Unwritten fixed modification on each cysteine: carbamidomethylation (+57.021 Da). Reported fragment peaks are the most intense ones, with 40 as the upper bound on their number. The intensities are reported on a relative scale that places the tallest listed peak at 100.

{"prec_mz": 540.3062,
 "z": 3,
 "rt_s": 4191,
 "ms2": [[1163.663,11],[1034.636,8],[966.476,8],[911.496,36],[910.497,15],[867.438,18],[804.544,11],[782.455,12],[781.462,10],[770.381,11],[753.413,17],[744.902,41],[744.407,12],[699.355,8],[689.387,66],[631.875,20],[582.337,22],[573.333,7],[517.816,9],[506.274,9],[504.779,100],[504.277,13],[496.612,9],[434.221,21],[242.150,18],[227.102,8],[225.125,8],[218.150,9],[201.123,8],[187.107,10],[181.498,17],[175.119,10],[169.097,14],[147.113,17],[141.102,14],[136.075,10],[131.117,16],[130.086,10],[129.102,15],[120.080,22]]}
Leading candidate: LQDVEETFAK(me3)VVAK, more likely than not
What each peak is: 120.08: imm. F, 129.10: y1-H2O, 130.09: y1-NH3, 147.11: y1, 201.12: y2-NH3, 218.15: y2, 225.13: b2-NH3, 242.15: b2, 517.82: y9++, 573.33: y10-H2O++, 582.34: y10++, 631.88: y11++, 689.39: y12++, 744.41: y13-H2O++, 744.90: y13-NH3++, 753.41: y13++, 804.54: y7, 1034.64: y9, 1163.66: y10

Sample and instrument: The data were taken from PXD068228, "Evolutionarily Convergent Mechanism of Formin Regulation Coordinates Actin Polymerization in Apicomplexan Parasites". The sample was sourced from Toxoplasma gondii ME49. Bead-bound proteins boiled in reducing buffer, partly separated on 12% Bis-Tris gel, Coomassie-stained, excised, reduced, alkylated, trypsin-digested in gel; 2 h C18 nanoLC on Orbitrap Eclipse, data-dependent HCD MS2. Conditions of this sample: strain: ME49; extract: in-gel tryptic digest. Proteins were proteolysed with trypsin. Mass spectrometer used: Orbitrap Eclipse.